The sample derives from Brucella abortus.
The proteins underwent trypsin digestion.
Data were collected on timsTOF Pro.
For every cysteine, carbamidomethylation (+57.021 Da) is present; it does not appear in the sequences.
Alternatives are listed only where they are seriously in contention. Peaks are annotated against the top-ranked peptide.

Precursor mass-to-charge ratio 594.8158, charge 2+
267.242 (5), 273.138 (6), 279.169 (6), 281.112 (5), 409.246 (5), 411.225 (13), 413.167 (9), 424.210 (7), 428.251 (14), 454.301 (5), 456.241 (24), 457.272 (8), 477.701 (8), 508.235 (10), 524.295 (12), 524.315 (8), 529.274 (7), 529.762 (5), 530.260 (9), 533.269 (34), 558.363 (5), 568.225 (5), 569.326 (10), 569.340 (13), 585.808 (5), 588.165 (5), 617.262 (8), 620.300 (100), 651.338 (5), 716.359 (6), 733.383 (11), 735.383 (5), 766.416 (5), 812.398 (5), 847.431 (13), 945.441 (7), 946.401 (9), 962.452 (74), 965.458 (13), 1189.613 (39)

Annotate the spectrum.
y8^2+ (424.210), a4 (428.251), b4 (456.241), y10-H2O^2+ (529.274), y10-NH3^2+ (529.762), y5 (533.269), b5 (569.326), parent-H2O^2+ (585.808), y6 (620.300), y7-NH3 (716.359), y7 (733.383), y8 (847.431), y9-NH3 (945.441), y9 (962.452)

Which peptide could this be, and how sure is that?
LIDNLSGTEAR
Confidence: confident, 99%

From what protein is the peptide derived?
Kinesin (BruAb1_1029, Q57DA5), residues 908 to 918.